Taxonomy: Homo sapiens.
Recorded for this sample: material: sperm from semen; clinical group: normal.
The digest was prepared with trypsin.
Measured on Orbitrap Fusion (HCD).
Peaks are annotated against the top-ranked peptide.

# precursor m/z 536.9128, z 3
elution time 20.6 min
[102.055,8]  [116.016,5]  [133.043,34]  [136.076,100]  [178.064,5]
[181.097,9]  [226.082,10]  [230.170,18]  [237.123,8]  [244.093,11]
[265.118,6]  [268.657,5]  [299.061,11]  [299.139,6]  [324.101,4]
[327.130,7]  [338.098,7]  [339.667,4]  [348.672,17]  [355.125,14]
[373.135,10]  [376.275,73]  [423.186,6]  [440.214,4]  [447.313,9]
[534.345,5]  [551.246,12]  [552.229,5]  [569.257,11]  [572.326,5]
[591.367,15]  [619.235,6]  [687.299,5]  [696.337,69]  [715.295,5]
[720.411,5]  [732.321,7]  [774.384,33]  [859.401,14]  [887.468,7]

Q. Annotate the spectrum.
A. [(376.275, "y1"), (268.657, "y2^2"), (696.337, "y3"), (348.672, "y3^2"), (859.401, "y4"), (244.093, "b2"), (373.135, "b3"), (226.082, "b2-H2O"), (355.125, "b3-H2O"), (569.257, "b5-H2O"), (732.321, "b6-H2O"), (102.055, "a1"), (237.123, "TY-CO internal"), (265.118, "TY internal"), (324.101, "YC(cam) internal"), (133.043, "imm. C(cam)"), (136.076, "imm. Y"), (230.170, "intact tag")]

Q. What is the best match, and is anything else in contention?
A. ENELTYYC(cam)C(cam)K(tmt)
Probability: 99%